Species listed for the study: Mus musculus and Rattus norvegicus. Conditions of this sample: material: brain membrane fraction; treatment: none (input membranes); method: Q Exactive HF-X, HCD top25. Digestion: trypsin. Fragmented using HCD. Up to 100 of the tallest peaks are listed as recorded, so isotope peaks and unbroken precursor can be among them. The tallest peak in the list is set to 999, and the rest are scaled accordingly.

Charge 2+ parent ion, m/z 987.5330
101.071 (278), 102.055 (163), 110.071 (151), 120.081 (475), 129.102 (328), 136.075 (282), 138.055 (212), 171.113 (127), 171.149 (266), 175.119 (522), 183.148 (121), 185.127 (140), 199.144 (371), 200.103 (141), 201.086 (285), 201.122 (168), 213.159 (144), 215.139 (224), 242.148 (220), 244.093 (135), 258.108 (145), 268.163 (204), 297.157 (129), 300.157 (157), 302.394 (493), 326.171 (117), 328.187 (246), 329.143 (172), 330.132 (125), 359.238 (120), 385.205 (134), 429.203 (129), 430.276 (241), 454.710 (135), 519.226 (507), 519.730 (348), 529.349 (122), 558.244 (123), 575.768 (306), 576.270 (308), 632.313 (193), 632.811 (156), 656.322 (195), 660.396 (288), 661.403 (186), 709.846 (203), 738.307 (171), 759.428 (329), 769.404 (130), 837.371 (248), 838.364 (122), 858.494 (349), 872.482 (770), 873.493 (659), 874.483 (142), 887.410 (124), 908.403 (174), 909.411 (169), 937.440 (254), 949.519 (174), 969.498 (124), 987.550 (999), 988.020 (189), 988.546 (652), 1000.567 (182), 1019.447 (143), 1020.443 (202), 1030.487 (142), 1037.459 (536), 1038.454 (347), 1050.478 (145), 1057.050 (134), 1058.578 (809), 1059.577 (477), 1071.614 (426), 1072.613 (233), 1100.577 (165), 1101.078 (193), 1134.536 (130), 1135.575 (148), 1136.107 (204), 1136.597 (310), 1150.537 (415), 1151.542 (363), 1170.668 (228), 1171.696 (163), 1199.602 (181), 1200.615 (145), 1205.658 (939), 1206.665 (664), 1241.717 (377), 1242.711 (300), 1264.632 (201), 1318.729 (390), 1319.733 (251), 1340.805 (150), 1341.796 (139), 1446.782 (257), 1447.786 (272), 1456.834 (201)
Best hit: VVEAEQLFAEVTEVAALR (99%)
Mods: none; Explained intensity: 33%; Bonds covered: 12 of 17; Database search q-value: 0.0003; Measured neutral mass: 1973.051 Da; Stretches of unproven order: A4-E5, A9-E10, T12-E13, A16-L17
Identified fragments: 175.119 = y1, 359.238 = y3, 430.276 = y4, 529.349 = y5, 759.428 = y7, 858.494 = y8, 1058.578 = y10, 1205.658 = y11, 1318.729 = y12, 1446.782 = y13, 199.144 = b2, 328.187 = b3, 656.322 = b6, 769.404 = b7, 969.498 = b9-H2O, 171.149 = a2, 242.148 = internal-VAA, 300.157 = internal-VEA, 329.143 = internal-AEQ, 330.132 = internal-EAE, 429.203 = internal-VEAE, 101.071 = Q immonium, 102.055 = E immonium, 120.081 = F immonium, 1059.577 = y10+i, 1206.665 = y11+i, 1319.733 = y12+i, 1447.786 = y13+i
Probable co-eluting peptide: QVHDEEVAELLATLQASSQAAAEVDVAVAKPDLTSALR, 4+, precursor 987.27. Ions: 660.396 = y6, 738.307 = b6, 837.371 = b7, 872.482 = y8, 908.403 = b8, 1000.567 = y9, 1037.459 = b9, 1071.614 = y10, 1150.537 = b10, 1170.668 = y11, 1241.717 = y12